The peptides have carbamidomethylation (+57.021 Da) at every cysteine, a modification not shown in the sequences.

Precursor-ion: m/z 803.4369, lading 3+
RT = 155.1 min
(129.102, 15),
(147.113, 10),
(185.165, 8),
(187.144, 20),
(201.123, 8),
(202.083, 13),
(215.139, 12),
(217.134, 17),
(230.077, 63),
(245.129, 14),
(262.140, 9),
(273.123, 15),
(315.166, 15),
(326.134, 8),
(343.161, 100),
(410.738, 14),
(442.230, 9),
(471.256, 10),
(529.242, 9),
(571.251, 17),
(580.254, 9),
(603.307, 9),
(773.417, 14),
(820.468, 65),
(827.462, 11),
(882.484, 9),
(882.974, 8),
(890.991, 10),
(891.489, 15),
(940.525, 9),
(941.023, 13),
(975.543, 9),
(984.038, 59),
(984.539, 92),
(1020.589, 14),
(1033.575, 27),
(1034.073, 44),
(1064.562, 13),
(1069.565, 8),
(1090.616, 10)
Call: NDLVSVQNQLRSPAIGLNNLDK (high, 90%)
Theoretical neutral mass: 2407.2819 Da
Mass error: +2.9 ppm
Matched intensity: 65%
Bonds covered: 9 of 21
From protein: Ras GTPase-activating-like protein IQGAP2 (IQGAP2, Q13576)
Location: 385-406
Protein's organism: Homo sapiens
Neutral mass: 2407.289 Da
Peak identities: y1 = 147.113, y2 = 262.140, y5 = 603.307, y7 = 773.417, y16^2 = 890.991, y17^2 = 940.525, y18^2 = 984.038, y19^2 = 1033.575, b2 = 230.077, b3 = 343.161, b4 = 442.230, y1-H2O = 129.102, y4-H2O = 471.256, b3-NH3 = 326.134, a2 = 202.083, a3 = 315.166, y16^2 13C = 891.489, y17^2 13C = 941.023, y18^2 13C = 984.539, y19^2 13C = 1034.073

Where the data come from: organism=Homo sapiens. Fragmentation mode: HCD.